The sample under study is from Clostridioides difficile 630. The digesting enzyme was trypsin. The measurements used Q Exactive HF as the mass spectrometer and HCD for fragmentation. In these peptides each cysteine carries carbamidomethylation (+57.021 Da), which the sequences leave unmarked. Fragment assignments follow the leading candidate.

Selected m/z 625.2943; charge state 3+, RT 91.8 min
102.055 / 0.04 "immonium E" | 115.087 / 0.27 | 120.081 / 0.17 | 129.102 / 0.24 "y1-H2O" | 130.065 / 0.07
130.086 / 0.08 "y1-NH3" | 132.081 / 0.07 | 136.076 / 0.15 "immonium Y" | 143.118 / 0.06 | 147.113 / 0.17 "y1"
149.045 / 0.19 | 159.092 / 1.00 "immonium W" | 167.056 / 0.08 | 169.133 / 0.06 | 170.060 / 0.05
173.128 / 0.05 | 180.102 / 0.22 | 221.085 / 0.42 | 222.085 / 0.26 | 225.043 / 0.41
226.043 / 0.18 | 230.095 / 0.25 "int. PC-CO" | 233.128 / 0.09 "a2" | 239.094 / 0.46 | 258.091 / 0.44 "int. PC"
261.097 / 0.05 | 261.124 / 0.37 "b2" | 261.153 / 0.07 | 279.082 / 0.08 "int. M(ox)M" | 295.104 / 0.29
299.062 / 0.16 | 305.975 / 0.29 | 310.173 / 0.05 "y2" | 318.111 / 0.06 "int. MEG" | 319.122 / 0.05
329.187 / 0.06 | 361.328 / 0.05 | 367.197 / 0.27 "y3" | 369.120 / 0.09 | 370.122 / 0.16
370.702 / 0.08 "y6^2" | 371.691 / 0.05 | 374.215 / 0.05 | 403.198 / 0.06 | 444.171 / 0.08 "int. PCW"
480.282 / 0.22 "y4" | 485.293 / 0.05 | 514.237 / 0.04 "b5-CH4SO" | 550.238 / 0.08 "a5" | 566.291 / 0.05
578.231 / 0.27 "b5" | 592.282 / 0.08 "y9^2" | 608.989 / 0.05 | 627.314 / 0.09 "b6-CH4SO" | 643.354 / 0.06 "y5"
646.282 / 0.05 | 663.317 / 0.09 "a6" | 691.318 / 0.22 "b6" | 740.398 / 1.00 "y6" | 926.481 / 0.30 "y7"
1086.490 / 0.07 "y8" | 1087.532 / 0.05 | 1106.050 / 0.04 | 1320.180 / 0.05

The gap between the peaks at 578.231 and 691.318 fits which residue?
The difference is 113.087, which corresponds to leucine or isoleucine (L/I), residue mass 113.084.

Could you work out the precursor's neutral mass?
M = (m/z − 1.00728) × 3 = 1872.861 Da.

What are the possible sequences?
IM(ox)MEGIPCWPYIGYK
Posterior probability: 0.95

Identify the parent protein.
(R)-2-hydroxyisocaproyl-CoA dehydratase alpha subunit (hadB, Q5U924), residues 260 to 274; the same sequence is also encoded elsewhere (other genes: 2).

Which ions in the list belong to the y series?
y1, y2, y3, y4, y5, y6, y7, y8 and y9.

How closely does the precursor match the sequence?
Calculated m/z: 625.2944; error: -0.1 ppm.

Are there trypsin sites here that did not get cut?
The peptide contains none.